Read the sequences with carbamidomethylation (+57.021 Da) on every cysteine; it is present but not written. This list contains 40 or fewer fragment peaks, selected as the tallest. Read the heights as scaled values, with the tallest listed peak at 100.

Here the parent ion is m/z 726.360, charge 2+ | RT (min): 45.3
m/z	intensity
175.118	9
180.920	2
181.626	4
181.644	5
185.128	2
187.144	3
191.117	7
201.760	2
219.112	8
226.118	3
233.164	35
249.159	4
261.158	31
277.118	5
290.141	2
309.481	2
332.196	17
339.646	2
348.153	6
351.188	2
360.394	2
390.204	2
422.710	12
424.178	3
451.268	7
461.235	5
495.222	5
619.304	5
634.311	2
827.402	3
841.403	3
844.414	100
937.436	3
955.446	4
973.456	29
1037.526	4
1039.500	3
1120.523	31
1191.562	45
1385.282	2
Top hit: FLAFEPQSEIDR 99%
Modified residues: none
Molecular formula: C66H98N16O21
Monoisotopic mass: 1450.7092 Da
Matched intensity: 84%
Bonds covered: 6 of 11
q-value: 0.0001
Protein match: Suppressor of yeast profilin deletion (SYP1, P25623)
Measured neutral mass: 1450.705 Da
Stretches of unproven order: F1-L2, P6-Q7, S8-D11
Matched peaks:
y7 844.414
y10 1191.562
a2 233.164
y9 1120.523
b2 261.158
y8 973.456
b3 332.196
y7^2+ 422.710
y1 175.118
AF internal 219.112
AF-28 internal 191.117
AFE internal 348.153
y5 619.304
FE internal 277.118
LAFE internal 461.235
y8-18 955.446
PQ internal 226.118
LA internal 185.128

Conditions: Sample origin: Saccharomyces cerevisiae. Conditions of this sample: strain: BY4741; material: isolated vacuoles; genotype: vps35 deletion; time: stationary phase. Digestion protease: trypsin. Which instrument and fragmentation? Orbitrap Eclipse and HCD.